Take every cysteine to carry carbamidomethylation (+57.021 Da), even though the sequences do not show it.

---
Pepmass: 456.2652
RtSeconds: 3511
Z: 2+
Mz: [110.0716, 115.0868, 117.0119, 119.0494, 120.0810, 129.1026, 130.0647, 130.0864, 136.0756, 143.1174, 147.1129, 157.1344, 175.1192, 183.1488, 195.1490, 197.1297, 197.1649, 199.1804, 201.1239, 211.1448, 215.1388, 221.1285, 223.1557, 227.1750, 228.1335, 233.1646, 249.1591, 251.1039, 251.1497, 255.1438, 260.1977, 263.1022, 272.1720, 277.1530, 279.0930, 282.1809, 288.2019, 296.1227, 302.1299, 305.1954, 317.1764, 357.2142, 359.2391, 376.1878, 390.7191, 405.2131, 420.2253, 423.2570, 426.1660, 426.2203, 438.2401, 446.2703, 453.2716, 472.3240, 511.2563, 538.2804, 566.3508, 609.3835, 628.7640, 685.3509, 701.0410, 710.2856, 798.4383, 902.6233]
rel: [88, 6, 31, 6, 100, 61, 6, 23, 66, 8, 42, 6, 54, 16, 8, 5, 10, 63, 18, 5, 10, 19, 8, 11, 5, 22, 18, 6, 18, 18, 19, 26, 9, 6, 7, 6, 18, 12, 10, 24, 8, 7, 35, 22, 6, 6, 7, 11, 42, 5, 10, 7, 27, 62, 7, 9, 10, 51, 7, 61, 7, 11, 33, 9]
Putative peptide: ILFDYLK
Estimated confidence: very high, 99%
Calculated mass: 910.5164 Da | Share of listed intensity explained: 42% | Backbone bonds with an ion: 6 of 6 | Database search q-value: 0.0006 | Organism: Apis mellifera | Neutral mass: 910.516 Da | Order taken from the database: none
Peak labels: 120.0810 is F immonium; 129.1026 is y1-H2O+; 130.0864 is y1-NH3+; 136.0756 is Y immonium; 147.1129 is y1+; 199.1804 is a2+; 227.1750 is b2+; 260.1977 is y2+; 376.1878 is int. LFD; 390.7191 is y6-H2O++; 423.2570 is y3+; 426.1660 is int. FDY; 538.2804 is y4+; 685.3509 is y5+; 798.4383 is y6+

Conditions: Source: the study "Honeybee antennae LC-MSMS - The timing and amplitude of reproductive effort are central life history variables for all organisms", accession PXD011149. Species: Apis mellifera. The digestion used trypsin. Recorded on Q Exactive.